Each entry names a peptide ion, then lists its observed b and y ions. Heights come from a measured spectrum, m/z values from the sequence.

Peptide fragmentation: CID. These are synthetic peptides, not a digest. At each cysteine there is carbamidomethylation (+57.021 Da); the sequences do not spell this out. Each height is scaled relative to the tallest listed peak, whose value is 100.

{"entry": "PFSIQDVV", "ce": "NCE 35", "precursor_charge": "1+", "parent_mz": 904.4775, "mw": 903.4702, "mzs": [332.182,445.245,460.240,573.324,660.356,688.330,787.398], "intensities": [4,5,5,28,4,34,100], "annotation": ["y3","b4","y4","y5","y6","b6","b7"]}

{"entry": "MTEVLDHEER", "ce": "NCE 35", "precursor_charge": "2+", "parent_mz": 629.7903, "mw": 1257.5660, "mzs": [233.095,304.162,343.149,362.138,399.691,433.204,449.225,461.206,513.746,542.734,564.270,570.263,574.291,685.290,689.317,798.374,826.376,897.442,955.419,1026.485,1084.462,1127.533], "intensities": [7,30,2,19,5,23,15,16,29,1,28,59,5,80,6,100,7,38,26,27,10,8], "annotation": ["b2","y2","y5++","b3","y6++","y3","y7++","b4","y8++","b9++","y9++","y4","b5","y5","b6","y6","b7","y7","b8","y8","b9","y9"]}

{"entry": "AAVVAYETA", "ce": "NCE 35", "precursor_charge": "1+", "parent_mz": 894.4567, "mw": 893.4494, "mzs": [341.218,412.255,483.209,554.246,575.319,653.314,704.361,752.383,805.409,823.420], "intensities": [1,15,2,9,31,10,88,3,100,1], "annotation": ["b4","b5","y4","y5","b6","y6","b7","y7","b8","y8"]}

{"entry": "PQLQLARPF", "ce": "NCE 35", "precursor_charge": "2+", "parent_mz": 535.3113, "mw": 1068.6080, "mzs": [226.119,263.139,339.203,404.245,419.240,422.756,452.772,467.261,486.785,490.277,580.345,603.361,651.382,731.420,807.484,844.504,972.562], "intensities": [44,33,22,22,33,11,11,22,11,72,11,28,17,44,61,100,6], "annotation": ["b2","y2","b3","b7++","y3","y7++","b8++","b4","y8++","y4","b5","y5","b6","y6","b7","y7","y8"]}

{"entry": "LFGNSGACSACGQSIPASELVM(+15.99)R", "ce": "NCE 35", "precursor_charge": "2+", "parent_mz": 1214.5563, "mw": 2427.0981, "mzs": [534.307,663.349,750.381,821.419,918.471,998.948,1031.555,1055.969,1084.480,1118.587,1125.445,1158.014,1182.467,1246.646,1303.667,1310.525,1397.557,1463.698,1510.641,1534.735,1621.767,1678.731,1781.798,1909.856], "intensities": [2,1,4,2,100,1,8,1,7,12,2,2,17,2,8,4,3,9,21,3,5,2,4,2], "annotation": ["y4","y5","y6","y7","y8","y19++","y9","y20++","y21++","y10","b11","y22++","b12","y11","y12","b13","b14","y13","b15","y14","y15","b17","y16","y18"]}

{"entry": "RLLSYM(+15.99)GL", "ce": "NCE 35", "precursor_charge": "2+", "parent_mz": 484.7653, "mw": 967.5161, "mzs": [189.123,270.192,336.159,383.277,390.707,419.218,470.309,499.222,586.254,633.372,699.338,780.407,837.429], "intensities": [40,5,26,35,27,35,27,19,24,33,5,100,27], "annotation": ["y2","b2","y3","b3","b6++","b7++","b4","y4","y5","b5","y6","b6","b7"]}

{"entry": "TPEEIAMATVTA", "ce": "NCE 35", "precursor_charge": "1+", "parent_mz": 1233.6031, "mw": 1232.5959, "mzs": [570.277,641.314,772.355,843.392,944.439,1043.508,1144.555], "intensities": [5,14,19,52,24,100,57], "annotation": ["b5","b6","b7","b8","b9","b10","b11"]}

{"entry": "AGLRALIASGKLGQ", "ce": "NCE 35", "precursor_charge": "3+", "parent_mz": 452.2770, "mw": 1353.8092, "mzs": [204.098,291.690,295.169,330.687,348.232,383.750,387.229,398.251,427.266,443.771,445.277,469.288,479.290,502.298,519.825,557.341,576.367,582.372,589.330,604.877,613.883,642.393,660.367,695.456,766.493], "intensities": [13,27,40,53,53,100,13,7,87,27,13,7,13,80,20,20,40,47,93,20,7,27,60,60,13], "annotation": ["y2","b6++","y6++","y7++","b7++","b8++","y8++","b4","b9++","y9++","y4","b5","y10++","y5","b11++","y11++","b12++","b6","y6","b13++","y12++","y13++","y7","b7","b8"]}

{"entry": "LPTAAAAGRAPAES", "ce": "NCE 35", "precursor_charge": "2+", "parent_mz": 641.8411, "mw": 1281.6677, "mzs": [211.144,235.092,312.192,379.693,383.229,403.182,405.235,415.212,440.754,450.730,454.266,474.219,486.249,489.280,525.303,536.773,585.299,589.320,596.340,630.321,653.362,687.342,758.379,809.463,829.416,880.500,900.453,971.490,1048.590,1072.538], "intensities": [3,3,6,2,10,31,1,4,4,5,18,18,3,4,32,18,36,100,33,11,5,73,54,26,58,62,36,11,11,14], "annotation": ["b2","y2","b3","y8++","b4","y4","b9++","y9++","b10++","y10++","b5","y5","y11++","b11++","b6","y12++","y13++","b13++","b7","y6","b8","y7","y8","b9","y9","b10","y10","y11","b12","y12"]}